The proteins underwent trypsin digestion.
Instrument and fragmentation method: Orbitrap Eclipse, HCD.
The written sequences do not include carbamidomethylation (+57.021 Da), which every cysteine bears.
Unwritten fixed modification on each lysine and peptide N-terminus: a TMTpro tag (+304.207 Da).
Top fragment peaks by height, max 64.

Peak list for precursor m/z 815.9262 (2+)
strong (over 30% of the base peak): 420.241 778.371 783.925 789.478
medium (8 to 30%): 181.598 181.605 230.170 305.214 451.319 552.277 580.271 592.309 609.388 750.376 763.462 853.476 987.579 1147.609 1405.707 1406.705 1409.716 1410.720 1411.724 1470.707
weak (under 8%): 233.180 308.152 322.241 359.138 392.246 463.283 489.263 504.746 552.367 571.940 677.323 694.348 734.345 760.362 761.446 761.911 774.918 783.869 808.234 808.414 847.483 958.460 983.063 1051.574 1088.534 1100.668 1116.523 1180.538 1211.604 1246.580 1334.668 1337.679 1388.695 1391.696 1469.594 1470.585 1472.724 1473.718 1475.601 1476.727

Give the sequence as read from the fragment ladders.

Precursor (2+) at m/z 815.9262: neutral mass 1629.838 Da.

y fragments, read from the C-terminus, starting with one water and one proton (19.018):
y1 451.319: +432.301 = K(+304.21)
y2 552.367: +101.048 = T
y3 609.388: +57.021 = G
y5 853.476: +244.088 = a gap that may be D + E, or M(+15.99) + P (this step gives no order)
y7 1051.574: +198.098 = a gap that may be P + T (this step gives no order)
y8 1211.604: +160.030 = C(+57.02)
From the final y ion to the full peptide (MH+): 419.24 = D with the terminal +304.21

b series, reading in from the N-terminus, initial value a proton (1.007):
b1 420.241: +419.234 = D with the terminal +304.21
b2 580.271: +160.030 = C(+57.02)
b3 677.323: +97.052 = P
b4 778.371: +101.048 = T
b(n) 1180.538: +402.167 = a gap (residues unknown)
Gap between the last b ion and the whole peptide (MH+, less water): 432.30 = K(+304.21)

These singly charged ions give only part of the sequence: DCPT<244.088>GTK.

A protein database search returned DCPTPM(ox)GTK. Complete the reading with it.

Gap 244.088 -> PM(ox) (244.088)
The peptide's calculated mass is 1629.835 Da.

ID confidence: confident
Peak annotations:
305.214 tag ion
359.138 int. CPT
392.246 a1
420.241 b1
451.319 y1
552.277 a2
552.367 y2
580.271 b2
609.388 y3
677.323 b3
750.376 a4
760.362 b4-18
778.371 b4
783.925 precursor-64^2+
789.478 y5-64
853.476 y5
958.460 b6-64
987.579 y7-64
1051.574 y7
1116.523 b8-64
1147.609 y8-64
1180.538 b8
1211.604 y8